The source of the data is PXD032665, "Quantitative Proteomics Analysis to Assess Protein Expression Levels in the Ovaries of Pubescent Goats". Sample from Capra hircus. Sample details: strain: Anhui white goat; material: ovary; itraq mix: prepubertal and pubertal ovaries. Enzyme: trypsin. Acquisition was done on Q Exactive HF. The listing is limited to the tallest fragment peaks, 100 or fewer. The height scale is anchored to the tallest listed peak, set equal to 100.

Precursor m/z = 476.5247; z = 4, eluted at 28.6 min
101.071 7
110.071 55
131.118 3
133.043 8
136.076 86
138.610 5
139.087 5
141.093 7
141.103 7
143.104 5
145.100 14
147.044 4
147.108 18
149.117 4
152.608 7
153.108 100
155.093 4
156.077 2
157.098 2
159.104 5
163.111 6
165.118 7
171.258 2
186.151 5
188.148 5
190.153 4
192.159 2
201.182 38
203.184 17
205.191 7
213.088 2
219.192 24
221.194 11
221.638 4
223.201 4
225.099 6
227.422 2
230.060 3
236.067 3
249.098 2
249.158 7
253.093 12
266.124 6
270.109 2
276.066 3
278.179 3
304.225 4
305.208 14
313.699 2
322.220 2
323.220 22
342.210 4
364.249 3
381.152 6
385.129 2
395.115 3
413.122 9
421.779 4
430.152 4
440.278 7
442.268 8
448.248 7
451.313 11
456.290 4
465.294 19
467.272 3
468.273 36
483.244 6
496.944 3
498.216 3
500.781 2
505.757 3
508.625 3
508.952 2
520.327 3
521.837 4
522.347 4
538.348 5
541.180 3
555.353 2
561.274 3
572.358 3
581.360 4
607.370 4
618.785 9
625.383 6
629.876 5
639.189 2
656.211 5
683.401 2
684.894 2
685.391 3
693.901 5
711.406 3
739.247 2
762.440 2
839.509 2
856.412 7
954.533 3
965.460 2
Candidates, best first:
1. [iTRAQ8plex]-HLAGPDSQLGTAK[iTRAQ8plex]: 90%
PTMs: an iTRAQ 8-plex tag on the N-terminus and an iTRAQ 8-plex tag on K13
Elemental formula: C69[13C]14H139N23[15N]2O25
Theoretical neutral mass: 1902.0784 Da
Error: -4.6 ppm
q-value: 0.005
Source protein: Translation initiation factor eIF2B subunit delta (EIF2B4, A0A8C2P2C5)
Residues: 97-109
Order taken from the database: P5-D6, S7-T11
Fragment matches:
ion	m/z
immonium Q	101.071
immonium H	110.071
b1 2+	221.638
b2 2+	278.179
intact tag	305.208
b3 2+	313.699
b4 2+	342.210
b1	442.268
b6 2+	448.248
y1	451.313
y2	522.347
b2	555.353
b4	683.401
b5-H2O	762.440